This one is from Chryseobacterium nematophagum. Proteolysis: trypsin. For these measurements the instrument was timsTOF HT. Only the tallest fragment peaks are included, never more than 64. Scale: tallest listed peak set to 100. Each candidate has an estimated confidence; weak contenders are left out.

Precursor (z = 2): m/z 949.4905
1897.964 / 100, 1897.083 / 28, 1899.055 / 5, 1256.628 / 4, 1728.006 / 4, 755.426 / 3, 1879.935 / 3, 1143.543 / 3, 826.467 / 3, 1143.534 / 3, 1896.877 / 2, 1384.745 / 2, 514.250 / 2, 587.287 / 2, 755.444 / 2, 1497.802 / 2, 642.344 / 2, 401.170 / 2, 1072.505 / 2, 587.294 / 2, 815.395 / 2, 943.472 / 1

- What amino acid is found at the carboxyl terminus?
  Arginine, written R.

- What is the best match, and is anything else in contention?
    AAEELKIAEQLDSNNPR (almost certain, 99%)

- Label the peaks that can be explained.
  401.170: b4, 514.250: b5, 587.287: y5, 642.344: b6, 755.426: b7, 815.395: y7, 826.467: b8, 943.472: y8, 1072.505: y9, 1143.543: y10, 1256.628: y11, 1384.745: y12, 1497.802: y13, 1897.964: precursor

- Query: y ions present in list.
  y5, y7, y8, y9, y10, y11, y12 and y13.

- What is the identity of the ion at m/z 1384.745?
  m/z 1384.745: y12, the last 12 residues (KIAEQLDSNNPR), charge 1+.

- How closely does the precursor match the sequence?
  Calculated m/z 949.4843 implies an error of +6.5 ppm.

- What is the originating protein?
  Tetratricopeptide repeat protein (D1631_03175, A0A3M7TC28), residues 139 to 155; number of other genes with the same peptide: 1.